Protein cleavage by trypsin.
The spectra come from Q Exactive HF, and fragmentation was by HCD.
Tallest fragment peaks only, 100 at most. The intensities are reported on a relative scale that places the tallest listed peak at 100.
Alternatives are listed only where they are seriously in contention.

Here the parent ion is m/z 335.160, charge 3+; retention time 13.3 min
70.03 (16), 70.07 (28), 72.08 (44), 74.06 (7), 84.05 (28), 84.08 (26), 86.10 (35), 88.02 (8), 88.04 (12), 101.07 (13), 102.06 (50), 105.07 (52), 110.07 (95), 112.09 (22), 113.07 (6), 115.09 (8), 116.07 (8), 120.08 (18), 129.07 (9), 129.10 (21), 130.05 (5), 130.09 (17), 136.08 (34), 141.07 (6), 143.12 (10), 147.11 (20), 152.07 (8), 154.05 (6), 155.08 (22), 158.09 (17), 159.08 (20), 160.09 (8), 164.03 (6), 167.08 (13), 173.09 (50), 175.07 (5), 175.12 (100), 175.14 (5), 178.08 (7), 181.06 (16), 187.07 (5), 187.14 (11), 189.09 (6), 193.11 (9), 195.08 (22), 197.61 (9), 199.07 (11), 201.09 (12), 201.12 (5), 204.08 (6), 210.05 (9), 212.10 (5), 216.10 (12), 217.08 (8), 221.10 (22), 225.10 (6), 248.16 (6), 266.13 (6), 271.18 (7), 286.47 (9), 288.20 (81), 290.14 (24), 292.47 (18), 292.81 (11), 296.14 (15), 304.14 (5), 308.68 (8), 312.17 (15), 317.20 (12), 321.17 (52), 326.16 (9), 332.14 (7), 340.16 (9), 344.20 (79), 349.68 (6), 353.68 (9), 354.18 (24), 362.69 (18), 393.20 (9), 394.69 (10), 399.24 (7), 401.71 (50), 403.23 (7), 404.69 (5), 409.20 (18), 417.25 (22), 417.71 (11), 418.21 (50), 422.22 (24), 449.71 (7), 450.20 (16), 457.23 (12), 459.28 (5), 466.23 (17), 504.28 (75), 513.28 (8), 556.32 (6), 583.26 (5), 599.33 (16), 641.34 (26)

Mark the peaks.
| m/z | ion |
|---|---|
| 175.12 | y1+ |
| 288.20 | y2+ |
| 417.25 | y3+ |
| 504.28 | y4+ |
| 641.34 | y5+ |
| 321.17 | y5++ |
| 394.69 | y6++ |
| 216.10 | b2+ |
| 158.09 | y1-NH3+ |
| 271.18 | y2-NH3+ |
| 399.24 | y3-H2O+ |
| 312.17 | y5-H2O++ |
| 362.69 | y6-CH4SO++ |
| 449.71 | y7-H2O++ |
| 450.20 | y7-NH3++ |
| 199.07 | b2-NH3+ |
| 84.05 | Imm-E-H2O |
| 86.10 | Imm-L/I |
| 101.07 | Imm-Q |
| 102.06 | Imm-E |
| 110.07 | Imm-H |
| 112.09 | Imm-R-NH3 |

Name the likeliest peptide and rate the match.
#1 SQM[Oxidation]HSELR, secure, 99%

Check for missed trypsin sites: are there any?
No missed cleavages.

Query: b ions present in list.
b2.

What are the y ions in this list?
y1, y2, y3, y4, y5 and y6.

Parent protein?
Nematode cuticle collagen N-terminal domain-containing protein (col-122, Q22183, Caenorhabditis elegans), residues 43 to 50.